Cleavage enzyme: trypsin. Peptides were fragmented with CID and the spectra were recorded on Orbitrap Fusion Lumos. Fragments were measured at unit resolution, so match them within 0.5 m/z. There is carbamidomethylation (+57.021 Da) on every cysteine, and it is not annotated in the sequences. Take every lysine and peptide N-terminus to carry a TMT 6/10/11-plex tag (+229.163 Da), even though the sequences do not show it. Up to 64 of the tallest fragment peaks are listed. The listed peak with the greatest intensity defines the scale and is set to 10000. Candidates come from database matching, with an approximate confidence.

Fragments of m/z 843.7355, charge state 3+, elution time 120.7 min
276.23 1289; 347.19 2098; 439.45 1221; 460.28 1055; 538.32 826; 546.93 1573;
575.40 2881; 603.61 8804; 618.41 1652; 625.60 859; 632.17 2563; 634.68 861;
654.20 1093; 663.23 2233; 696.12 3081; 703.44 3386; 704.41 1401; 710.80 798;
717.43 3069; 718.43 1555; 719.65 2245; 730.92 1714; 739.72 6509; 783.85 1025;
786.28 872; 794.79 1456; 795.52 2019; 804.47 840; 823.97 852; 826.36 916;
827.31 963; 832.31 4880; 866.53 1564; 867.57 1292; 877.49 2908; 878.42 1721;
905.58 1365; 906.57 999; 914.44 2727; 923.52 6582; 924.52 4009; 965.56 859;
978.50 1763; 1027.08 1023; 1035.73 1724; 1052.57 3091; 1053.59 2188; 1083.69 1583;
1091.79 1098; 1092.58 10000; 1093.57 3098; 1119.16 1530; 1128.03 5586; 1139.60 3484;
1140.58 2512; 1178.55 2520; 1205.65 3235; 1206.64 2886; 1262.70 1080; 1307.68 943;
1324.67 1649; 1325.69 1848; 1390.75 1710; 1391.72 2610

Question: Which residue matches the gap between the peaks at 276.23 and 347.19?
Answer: The step is 70.96; alanine (A) has residue mass 71.04 and matches it.

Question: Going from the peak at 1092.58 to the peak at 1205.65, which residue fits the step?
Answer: With a residue mass of 113.08, leucine or isoleucine (L/I) matches the gap of 113.07.

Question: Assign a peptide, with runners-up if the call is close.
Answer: SWDVCSQLGQSEGYQDLATR - near certain, 99%

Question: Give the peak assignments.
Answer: 276.23 y2, 347.19 y3, 460.28 y4, 575.40 y5, 703.44 y6, 866.53 y7, 923.52 y8, 1052.57 y9, 1139.60 y10, 634.68 y11(2+), 1324.67 y12, 719.65 y13(2+), 783.85 y14(2+), 618.41 b3, 717.43 b4, 877.49 b5, 1092.58 b7, 1205.65 b8, 1262.70 b9, 1390.75 b10, 696.12 b10(2+), 739.72 b11(2+), 832.31 b13(2+), 1035.73 b16(2+), 1307.68 y12-17, 704.41 y6 isotope, 718.43 b4 isotope, 878.42 b5 isotope, 924.52 y8 isotope, 1053.59 y9 isotope, 1093.57 b7 isotope, 1140.58 y10 isotope, 1206.64 b8 isotope